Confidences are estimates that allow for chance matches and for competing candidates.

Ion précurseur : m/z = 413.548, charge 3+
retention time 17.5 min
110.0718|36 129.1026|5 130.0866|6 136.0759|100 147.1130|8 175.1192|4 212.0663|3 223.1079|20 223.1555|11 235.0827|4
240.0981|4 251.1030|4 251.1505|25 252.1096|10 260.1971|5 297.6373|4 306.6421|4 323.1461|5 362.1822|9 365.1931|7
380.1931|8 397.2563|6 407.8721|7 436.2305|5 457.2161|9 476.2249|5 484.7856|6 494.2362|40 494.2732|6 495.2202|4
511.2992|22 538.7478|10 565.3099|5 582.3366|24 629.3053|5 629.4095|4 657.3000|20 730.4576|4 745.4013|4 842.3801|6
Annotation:
- y1 +K, 147.1130
- y2 +L, 260.1971
- y3 +H, 397.2563
- y4 +N, 511.2992
- y5 +A, 582.3366
- y6 +Y, 745.4013
- b2 +HL, 251.1505
- b3 +E, 380.1931
- b4 +N, 494.2362
- b5 +Y, 657.3000
- b7 +AN, 842.3801
- y1-H2O, 129.1026
- y1-NH3, 130.0866
- y4-NH3, 494.2732
- y5-NH3, 565.3099
- b3-H2O, 362.1822
- b4-H2O, 476.2249
- a2, 223.1555
- a5, 629.3053
- p-NH3+++, 407.8721
- NH internal, 252.1096
- ANH internal, 323.1461
- NHL internal, 365.1931
- ANHL internal, 436.2305
- imm(H), 110.0718
- imm(Y), 136.0759
Interpretation: HLENYANHLK
Estimated confidence: 0.99
Not ruled out: none
Mods: none
Elemental formula: C55H83N17O16
Share of listed intensity explained: 82%
Taxon: Homo sapiens
Observed mass: 1237.622 Da

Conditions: Sampled organism(s): Homo sapiens. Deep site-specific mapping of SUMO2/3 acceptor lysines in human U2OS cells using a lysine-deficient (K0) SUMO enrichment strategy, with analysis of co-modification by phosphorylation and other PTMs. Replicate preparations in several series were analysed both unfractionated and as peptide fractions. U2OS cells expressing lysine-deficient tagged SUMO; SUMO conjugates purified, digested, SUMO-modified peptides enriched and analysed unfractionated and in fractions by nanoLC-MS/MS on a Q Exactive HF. The proteins had been digested by trypsin. Method used for fragmentation: HCD.